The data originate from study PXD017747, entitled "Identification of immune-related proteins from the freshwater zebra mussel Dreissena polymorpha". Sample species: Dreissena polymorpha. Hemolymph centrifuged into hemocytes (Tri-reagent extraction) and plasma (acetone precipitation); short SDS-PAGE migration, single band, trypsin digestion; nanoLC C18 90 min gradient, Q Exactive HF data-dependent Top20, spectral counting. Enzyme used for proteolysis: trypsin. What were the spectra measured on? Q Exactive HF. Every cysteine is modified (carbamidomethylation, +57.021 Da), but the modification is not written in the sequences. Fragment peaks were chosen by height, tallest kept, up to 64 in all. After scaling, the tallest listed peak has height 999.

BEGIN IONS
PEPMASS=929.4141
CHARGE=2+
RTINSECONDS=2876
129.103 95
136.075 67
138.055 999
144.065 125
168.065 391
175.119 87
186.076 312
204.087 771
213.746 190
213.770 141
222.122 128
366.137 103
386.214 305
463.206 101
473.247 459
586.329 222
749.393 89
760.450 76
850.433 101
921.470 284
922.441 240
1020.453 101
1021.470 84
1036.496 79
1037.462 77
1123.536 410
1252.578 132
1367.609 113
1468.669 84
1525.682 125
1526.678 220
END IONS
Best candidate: FGQGTDESDATYISPNR 0.99
Modified residues: none | Elemental formula: C78H116N22O31 | Calculated monoisotopic mass: 1856.8177 Da | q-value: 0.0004 | Protein match: Uncharacterized protein (DPMN_109908, A0A9D4QMF7) | Location: 276-292 | Organism: Dreissena polymorpha
Peak labels: 175.119 y1; 386.214 y3; 473.247 y4; 586.329 y5; 749.393 y6; 850.433 y7; 921.470 y8; 1036.496 y9; 1123.536 y10; 1252.578 y11; 1367.609 y12; 1468.669 y13; 1525.682 y14; 136.075 imm Y; 1526.678 y14 iso1